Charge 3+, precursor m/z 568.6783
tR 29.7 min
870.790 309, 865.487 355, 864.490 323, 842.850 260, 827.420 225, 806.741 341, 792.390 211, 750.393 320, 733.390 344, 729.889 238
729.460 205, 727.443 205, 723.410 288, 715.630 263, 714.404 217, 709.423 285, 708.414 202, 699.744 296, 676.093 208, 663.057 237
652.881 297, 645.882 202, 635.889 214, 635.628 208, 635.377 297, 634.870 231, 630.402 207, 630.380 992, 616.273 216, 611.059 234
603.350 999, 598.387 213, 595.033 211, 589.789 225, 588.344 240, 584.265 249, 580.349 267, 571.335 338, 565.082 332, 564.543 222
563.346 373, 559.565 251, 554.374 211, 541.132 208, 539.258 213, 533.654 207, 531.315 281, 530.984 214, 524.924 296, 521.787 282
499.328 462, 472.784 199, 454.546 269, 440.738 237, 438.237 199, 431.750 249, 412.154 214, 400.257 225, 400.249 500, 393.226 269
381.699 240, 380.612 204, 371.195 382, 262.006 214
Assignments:
371.195 → internal PVSS
400.257 → b4
499.328 → b5
598.387 → b6
603.350 → y11²⁺
630.380 → y6
635.889 → b12²⁺
652.881 → y12²⁺
709.423 → y13²⁺
714.404 → b14-NH3²⁺
727.443 → b7
864.490 → y8
865.487 → y8 isotope
Sequence: TGKLVVELPHPVSSKL
Confidence: 99%
Not ruled out: n/a
Modifications: none; Molecular formula: C78H134N20O22; Calculated monoisotopic mass: 1702.9982 Da; Matched intensity: 29%; Backbone bonds with an ion: 8 of 15; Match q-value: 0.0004; Protein: Prostaglandin reductase-3 (Ptgr3, Q8BGC4); Residues: 362-377; Taxon: Mus musculus; Measured neutral mass: 1703.013 Da; Order not shown by the fragments: T1-K3, P9-H10, P11-V12, S13-L16

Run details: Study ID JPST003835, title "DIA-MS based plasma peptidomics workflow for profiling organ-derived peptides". Source species: Mus musculus. Endogenous peptide extraction from mouse plasma (6 µL equivalent) and organs (400 µg equivalent); timsTOF HT LC-MS with DDA and DIA acquisition; some liver DDA runs compare precursor charge ranges 1-5 and 2-5. Experimental condition: material: liver; extract: endogenous peptide extract. No protease step here; the peptides were measured undigested. What were the spectra measured on? timsTOF HT.